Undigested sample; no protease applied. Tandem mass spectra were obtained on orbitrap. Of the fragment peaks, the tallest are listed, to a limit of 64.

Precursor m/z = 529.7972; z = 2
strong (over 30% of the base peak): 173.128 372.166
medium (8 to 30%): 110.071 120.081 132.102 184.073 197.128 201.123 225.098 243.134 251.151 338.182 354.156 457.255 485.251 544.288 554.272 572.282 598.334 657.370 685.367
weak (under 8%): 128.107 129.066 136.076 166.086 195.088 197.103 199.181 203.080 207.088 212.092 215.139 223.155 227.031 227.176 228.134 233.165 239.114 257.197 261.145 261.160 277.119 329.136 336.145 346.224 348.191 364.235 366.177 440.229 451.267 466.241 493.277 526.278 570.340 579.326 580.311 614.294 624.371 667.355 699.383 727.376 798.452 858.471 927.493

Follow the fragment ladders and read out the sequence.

The 2+ precursor at m/z 529.7972 corresponds to a neutral mass of 1057.580 Da.

y series, reading in from the C-terminus, initial value water plus a proton (19.018):
y1 132.102: +113.084 = L/I
y2 261.145: +129.043 = E
y? 624.371: +363.226 = an open gap
y? 858.471: +234.100 = a gap consistent with A + Y, or F + S, or H + P
MH+ minus the last y ion: 200.12 = a gap consistent with L/I + S, or T + V

b ladder from the N-terminus, baseline proton = 1.007:
b2 201.123: +200.116 = a gap consistent with L/I + S, or T + V
b3 348.191: +147.068 = F
b5 572.282: +224.091 = a gap consistent with H + S
b6 685.367: +113.085 = L/I
b7 798.452: +113.085 = L/I
b8 927.493: +129.041 = E
Going from the last b ion to the whole peptide (MH+ minus water): 113.08 = L/I

Joining the ladders at b 348.191 and y 624.371: 87.03 = S
Joining the ladders at b 572.282 and y 624.371: 137.06 = H

Together the steps give [200.116 Da]FSHLLEL, with each open stretch written as its mass. Mass does not tell L from I, so L stands for either.

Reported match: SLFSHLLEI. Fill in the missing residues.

200.116 Da is SL, whose residues add up to 200.116.
Whole peptide: calculated 1057.581 Da, measured 1057.580.

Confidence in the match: 99%
Marked peaks:
110.071 → H immonium
120.081 → F immonium
132.102 → y1
173.128 → a2
197.103 → internal SH-CO
199.181 → internal LL-CO
201.123 → b2
207.088 → internal SH-H2O
223.155 → internal HL-CO
225.098 → internal SH
227.176 → internal LL
233.165 → internal LF-CO
243.134 → y2-H2O
251.151 → internal HL
261.145 → y2
261.160 → internal LF
338.182 → internal SHL
348.191 → b3
354.156 → internal FSH-H2O
364.235 → internal HLL
372.166 → internal FSH
451.267 → internal SHLL
485.251 → internal LFSH
493.277 → internal HLLE
544.288 → a5
554.272 → b5-H2O
572.282 → b5
624.371 → y5
657.370 → a6
667.355 → b6-H2O
685.367 → b6
798.452 → b7
858.471 → y7
927.493 → b8